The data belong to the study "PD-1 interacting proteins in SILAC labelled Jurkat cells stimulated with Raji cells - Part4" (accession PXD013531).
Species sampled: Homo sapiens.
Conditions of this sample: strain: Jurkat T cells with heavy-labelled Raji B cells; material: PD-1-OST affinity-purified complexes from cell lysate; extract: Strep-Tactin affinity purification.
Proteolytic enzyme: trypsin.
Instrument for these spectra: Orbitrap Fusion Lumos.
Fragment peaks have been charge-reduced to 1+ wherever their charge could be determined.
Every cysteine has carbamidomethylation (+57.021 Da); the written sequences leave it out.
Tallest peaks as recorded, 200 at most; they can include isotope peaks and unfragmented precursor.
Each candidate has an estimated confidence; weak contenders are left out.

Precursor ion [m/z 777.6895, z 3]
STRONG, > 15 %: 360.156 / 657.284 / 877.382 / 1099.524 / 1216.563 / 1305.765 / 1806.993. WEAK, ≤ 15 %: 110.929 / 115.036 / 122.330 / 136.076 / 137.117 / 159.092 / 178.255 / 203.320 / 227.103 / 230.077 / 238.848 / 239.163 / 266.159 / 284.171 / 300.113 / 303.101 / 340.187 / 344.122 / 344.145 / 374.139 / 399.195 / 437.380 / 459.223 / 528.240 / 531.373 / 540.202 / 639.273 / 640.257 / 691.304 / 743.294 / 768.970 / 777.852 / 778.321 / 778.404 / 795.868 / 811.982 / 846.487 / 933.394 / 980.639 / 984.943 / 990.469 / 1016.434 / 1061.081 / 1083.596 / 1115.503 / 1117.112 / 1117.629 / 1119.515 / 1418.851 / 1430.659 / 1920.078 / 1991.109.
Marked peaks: y2 at 284.171, y3 at 399.195, y4 at 528.240, y5 at 691.304, y6 at 877.382, y7 at 990.469, y8 at 1119.515, y9 at 1216.563, y11 at 1430.659, b6 at 657.284, b9 at 1016.434, b10 at 1115.503, y1-H2O at 137.117, y2-H2O at 266.159, b5-H2O at 540.202, b6-H2O at 639.273, b6-NH3 at 640.257, internal PE at 227.103, internal PEL at 340.187, internal PFD at 360.156, internal VPFD at 459.223, imm Y at 136.076, imm W at 159.092
First choice: EGNQEVPFDVPELWYEDEK[Label:13C(6)15N(2)], 0.99
Elemental formula: C99[13C]6H147N21[15N]2O37
Error: -0.2 ppm
Bonds covered: 11 of 18
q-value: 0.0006
Organism: Homo sapiens
Measured neutral mass: 2330.047 Da